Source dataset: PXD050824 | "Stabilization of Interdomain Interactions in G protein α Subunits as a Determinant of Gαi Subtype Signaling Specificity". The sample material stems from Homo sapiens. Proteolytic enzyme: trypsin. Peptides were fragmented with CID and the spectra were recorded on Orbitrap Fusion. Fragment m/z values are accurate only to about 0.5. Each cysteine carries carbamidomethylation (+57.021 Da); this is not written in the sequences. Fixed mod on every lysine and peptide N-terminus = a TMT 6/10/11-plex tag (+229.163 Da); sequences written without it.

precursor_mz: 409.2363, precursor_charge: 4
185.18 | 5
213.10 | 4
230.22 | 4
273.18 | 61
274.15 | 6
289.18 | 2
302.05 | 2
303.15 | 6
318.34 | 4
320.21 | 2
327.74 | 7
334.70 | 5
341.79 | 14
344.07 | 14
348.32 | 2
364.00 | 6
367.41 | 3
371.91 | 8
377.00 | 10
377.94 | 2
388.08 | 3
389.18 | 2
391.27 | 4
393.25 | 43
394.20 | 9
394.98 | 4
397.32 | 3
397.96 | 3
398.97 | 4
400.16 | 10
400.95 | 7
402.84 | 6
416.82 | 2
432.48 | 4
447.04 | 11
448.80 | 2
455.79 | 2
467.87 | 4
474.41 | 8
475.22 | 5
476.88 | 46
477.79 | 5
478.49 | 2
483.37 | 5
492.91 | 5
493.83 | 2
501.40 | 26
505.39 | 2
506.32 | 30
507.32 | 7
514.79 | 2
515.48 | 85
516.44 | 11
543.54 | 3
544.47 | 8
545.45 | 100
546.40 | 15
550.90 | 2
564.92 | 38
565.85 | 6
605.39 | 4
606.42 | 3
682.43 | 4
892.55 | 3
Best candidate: MLAHPLHVISMR
Posterior probability: 99%
Elemental formula: C70[13C]4H125N20[15N]O16S2
Precursor error: +0.1 ppm
Intensity explained: 69%
Source protein: Mitochondrial carrier homolog 1 (MTCH1, Q9NZJ7)
Position in protein: 210-221
Species: Homo sapiens
Measured neutral mass: 1632.916 Da
Order not shown by the fragments: M1-L2, P5-L6, S10-R12
Fragment matches:
185.18 | 5 ?
213.10 | 4 ?
230.22 | 4 ?
273.18 | 61 b3(2+)
274.15 | 6 ?
289.18 | 2 ?
302.05 | 2 ?
303.15 | 6 ?
318.34 | 4 ?
320.21 | 2 ?
327.74 | 7 ?
334.70 | 5 ?
341.79 | 14 b4(2+)
344.07 | 14 b7(3+)
348.32 | 2 ?
364.00 | 6 ?
367.41 | 3 ?
371.91 | 8 y6(2+)
377.00 | 10 b8(3+)
377.94 | 2 ?
388.08 | 3 ?
389.18 | 2 ?
391.27 | 4 ?
393.25 | 43 y3
394.20 | 9 y3 iso1
394.98 | 4 ?
397.32 | 3 ?
397.96 | 3 ?
398.97 | 4 ?
400.16 | 10 ?
400.95 | 7 ?
402.84 | 6 ?
416.82 | 2 ?
432.48 | 4 ?
447.04 | 11 b6(2+)
448.80 | 2 ?
455.79 | 2 ?
467.87 | 4 ?
474.41 | 8 b2
475.22 | 5 ?
476.88 | 46 y8(2+)
477.79 | 5 ?
478.49 | 2 ?
483.37 | 5 ?
492.91 | 5 ?
493.83 | 2 ?
501.40 | 26 ?
505.39 | 2 ?
506.32 | 30 y4
507.32 | 7 y4 iso1
514.79 | 2 ?
515.48 | 85 b7(2+)
516.44 | 11 ?
543.54 | 3 ?
544.47 | 8 ?
545.45 | 100 b3 or y9(2+)
546.40 | 15 ?
550.90 | 2 ?
564.92 | 38 b8(2+)
565.85 | 6 ?
605.39 | 4 y5
606.42 | 3 ?
682.43 | 4 b4
892.55 | 3 b6